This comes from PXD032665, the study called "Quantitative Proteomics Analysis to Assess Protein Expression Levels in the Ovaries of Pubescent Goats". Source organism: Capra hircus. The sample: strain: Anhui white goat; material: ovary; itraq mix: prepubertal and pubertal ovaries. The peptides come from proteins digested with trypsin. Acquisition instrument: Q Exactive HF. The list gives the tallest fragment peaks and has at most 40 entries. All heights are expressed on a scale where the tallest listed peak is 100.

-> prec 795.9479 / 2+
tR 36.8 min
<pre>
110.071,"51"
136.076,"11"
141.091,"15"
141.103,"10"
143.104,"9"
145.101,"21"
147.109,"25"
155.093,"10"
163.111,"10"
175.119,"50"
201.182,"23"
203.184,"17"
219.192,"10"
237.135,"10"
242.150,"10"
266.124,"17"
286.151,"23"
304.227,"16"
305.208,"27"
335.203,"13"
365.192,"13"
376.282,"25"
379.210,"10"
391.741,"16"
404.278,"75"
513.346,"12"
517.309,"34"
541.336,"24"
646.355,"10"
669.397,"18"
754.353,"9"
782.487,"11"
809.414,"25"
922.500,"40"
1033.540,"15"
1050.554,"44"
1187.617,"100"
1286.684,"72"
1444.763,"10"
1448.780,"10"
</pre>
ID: [+304.2054]-VHQLYETIQR (confidence 99%)
Mods: an iTRAQ 8-plex tag on the N-terminus
Chemical formula: C64[13C]7H115N20[15N]O20
Calculated monoisotopic mass: 1589.8832 Da
Precursor mass error: -1.3 ppm
Matched intensity: 63%
Bond coverage: 7 of 9
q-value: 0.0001
What each peak is:
y9	1187.62
b1	404.28
Imm-H	110.07
y1	175.12
y8	1050.55
y7	922.50
y4	517.31
a1	376.28
y6	809.41
b2	541.34
y2-NH3	286.15
b3	669.40
internal HQ	266.12
y8-NH3	1033.54
a2	513.35
b4	782.49
Imm-Y	136.08
internal QL	242.15
y5	646.36
internal HQL	379.21